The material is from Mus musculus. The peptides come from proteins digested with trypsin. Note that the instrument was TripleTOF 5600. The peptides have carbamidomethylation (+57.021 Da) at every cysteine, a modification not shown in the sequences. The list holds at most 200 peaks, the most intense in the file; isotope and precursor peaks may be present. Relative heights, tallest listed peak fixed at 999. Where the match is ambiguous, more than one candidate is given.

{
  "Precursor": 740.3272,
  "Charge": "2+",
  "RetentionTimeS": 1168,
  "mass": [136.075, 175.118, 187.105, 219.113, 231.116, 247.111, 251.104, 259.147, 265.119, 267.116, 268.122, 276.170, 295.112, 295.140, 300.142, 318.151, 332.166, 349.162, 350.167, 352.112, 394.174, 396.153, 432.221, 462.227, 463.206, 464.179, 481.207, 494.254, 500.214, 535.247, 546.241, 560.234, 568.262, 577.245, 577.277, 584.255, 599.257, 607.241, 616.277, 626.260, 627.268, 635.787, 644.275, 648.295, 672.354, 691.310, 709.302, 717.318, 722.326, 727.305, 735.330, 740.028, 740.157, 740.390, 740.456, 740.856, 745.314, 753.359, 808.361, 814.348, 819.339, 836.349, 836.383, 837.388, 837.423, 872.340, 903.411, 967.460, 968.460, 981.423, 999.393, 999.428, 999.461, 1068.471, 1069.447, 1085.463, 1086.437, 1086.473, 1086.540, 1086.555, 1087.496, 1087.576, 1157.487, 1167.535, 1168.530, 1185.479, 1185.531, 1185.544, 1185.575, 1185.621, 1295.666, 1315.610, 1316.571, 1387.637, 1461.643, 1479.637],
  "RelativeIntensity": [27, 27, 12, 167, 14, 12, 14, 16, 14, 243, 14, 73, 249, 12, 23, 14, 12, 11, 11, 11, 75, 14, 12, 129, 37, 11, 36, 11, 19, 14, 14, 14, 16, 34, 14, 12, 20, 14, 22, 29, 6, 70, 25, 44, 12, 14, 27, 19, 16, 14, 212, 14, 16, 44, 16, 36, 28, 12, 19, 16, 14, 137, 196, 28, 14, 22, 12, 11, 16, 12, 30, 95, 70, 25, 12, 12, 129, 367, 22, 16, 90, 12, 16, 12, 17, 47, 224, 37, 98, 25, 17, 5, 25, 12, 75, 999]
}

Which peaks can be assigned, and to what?
m/z 136.075: immonium Y
m/z 175.118: y1+
m/z 231.116: internal MV
m/z 251.104: internal SY
m/z 265.119: internal YT
m/z 267.116: a2+
m/z 268.122: a2+ isotope
m/z 276.170: y2+
m/z 295.112: b2+
m/z 350.167: internal VSY
m/z 394.174: b3+
m/z 462.227: y4+
m/z 463.206: b4-H2O+
m/z 481.207: b4+
m/z 500.214: y9++
m/z 560.234: y5-NH3+
m/z 577.245: y5+
m/z 584.255: y11-H2O++
m/z 616.277: a5+
m/z 626.260: b5-H2O+
m/z 627.268: b5-H2O+ isotope
m/z 644.275: b5+
m/z 648.295: y6+
m/z 717.318: y7-H2O+
m/z 727.305: b6-H2O+
m/z 735.330: y7+
m/z 745.314: b6+
m/z 814.348: b7-H2O+
m/z 819.339: y8-NH3+
m/z 836.383: y8+
m/z 837.388: y8+ isotope
m/z 981.423: y9-H2O+
m/z 999.428: y9+
m/z 1068.471: y10-H2O+
m/z 1069.447: y10-NH3+
m/z 1086.473: y10+
m/z 1167.535: y11-H2O+
m/z 1168.530: y11-NH3+
m/z 1185.544: y11+
m/z 1316.571: y12+
m/z 1479.637: parent+

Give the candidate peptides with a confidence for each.
YMVSYTSADGETR (99%)

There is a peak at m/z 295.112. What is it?
m/z 295.112 is identified as b2+, representing the first 2 residues (YM), charge 1+.

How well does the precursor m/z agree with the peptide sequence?
m/z (calc) = 740.3247; error = +3.4 ppm.

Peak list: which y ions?
y1, y2, y4, y5, y6, y7, y8, y9, y10, y11 and y12.